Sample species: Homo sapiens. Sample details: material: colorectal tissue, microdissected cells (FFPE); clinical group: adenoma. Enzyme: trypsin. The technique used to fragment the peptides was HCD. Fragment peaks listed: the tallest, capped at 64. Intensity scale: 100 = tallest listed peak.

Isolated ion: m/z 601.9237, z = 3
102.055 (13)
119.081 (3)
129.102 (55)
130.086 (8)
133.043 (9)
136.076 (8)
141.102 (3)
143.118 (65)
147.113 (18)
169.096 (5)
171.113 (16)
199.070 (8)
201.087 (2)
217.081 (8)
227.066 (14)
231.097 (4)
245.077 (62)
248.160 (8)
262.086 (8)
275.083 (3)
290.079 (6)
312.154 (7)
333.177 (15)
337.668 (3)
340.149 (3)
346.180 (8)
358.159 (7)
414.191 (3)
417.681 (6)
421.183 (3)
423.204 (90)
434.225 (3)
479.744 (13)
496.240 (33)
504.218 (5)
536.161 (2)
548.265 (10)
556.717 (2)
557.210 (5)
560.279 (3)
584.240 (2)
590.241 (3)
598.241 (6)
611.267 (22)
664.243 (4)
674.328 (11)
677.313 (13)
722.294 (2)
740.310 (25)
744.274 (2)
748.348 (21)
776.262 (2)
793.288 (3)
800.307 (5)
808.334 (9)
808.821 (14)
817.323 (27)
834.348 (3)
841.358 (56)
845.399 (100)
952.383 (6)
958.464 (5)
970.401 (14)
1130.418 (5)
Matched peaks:
* 147.113 = y1 +K
* 333.177 = y3 +GE
* 496.240 = y4 +Y
* 611.267 = y5 +D
* 740.310 = y6 +E
* 841.358 = y7 +T
* 421.183 = y7^2+
* 970.401 = y8 +E
* 817.323 = y13^2+
* 171.113 = b2 +GI
* 674.328 = b6
* 337.668 = b6^2+
* 417.681 = b7^2+ +C[Carbamidomethyl]
* 129.102 = y1-H2O
* 130.086 = y1-NH3
* 722.294 = y6-H2O
* 952.383 = y8-H2O
* 556.717 = y9-H2O^2+
* 557.210 = y9-NH3^2+
* 744.274 = y12-H2O^2+
* 808.821 = y13-NH3^2+
* 141.102 = b3-H2O^2+
* 143.118 = a2
* 217.081 = internal-ED-CO
* 227.066 = internal-ED-H2O
* 231.097 = internal-ET
* 245.077 = internal-ED
* 262.086 = internal-TC[Carbamidomethyl]
* 275.083 = internal-C[Carbamidomethyl]N
* 290.079 = internal-C[Carbamidomethyl]E
* 536.161 = internal-TC[Carbamidomethyl]NC[Carbamidomethyl]
* 102.055 = immonium E
* 133.043 = immonium C(cam)
* 136.076 = immonium Y
Assignment: GIKTC[Carbamidomethyl]NC[Carbamidomethyl]ETEDYGEK (confidence 0.99)
Mods: carbamidomethylation on C5 and carbamidomethylation on C7 | Error: +2.3 ppm | Matched intensity: 61% | Backbone bonds with an ion: 9 of 14